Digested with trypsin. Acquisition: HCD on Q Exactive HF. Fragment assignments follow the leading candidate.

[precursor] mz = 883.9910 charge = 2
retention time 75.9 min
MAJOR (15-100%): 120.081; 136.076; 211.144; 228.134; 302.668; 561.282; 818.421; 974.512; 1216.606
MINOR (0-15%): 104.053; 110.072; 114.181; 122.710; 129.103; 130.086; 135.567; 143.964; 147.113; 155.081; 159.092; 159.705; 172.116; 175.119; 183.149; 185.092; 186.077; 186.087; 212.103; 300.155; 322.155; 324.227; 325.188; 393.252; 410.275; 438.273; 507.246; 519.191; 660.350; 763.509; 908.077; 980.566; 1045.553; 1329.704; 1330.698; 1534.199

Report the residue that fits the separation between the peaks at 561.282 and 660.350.
Gap of 99.068 observed, consistent with residue mass 99.068 for valine (V).

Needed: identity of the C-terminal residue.
R, arginine.

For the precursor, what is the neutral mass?
Evaluating 2 × (m/z − 1.00728) gives 1765.967 Da.

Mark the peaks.
y1 +R (175.119) | y5 (561.282) | y6 +V (660.350) | y8 +SA (818.421) | y10 +GV (974.512) | y11 +A (1045.553) | y13 +GN (1216.606) | y14 +I (1329.704) | b2 +IN (228.134) | b3 +P (325.188) | b4 +L (438.273) | a4 (410.275) | int. PL-CO (183.149) | int. NA (186.087) | int. PL (211.144) | int. NP (212.103) | int. PLI (324.227) | immonium M (104.053) | y14 13C (1330.698)

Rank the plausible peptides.
INPLIGNAGVSAVPMSAR [good]

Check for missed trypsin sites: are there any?
None present.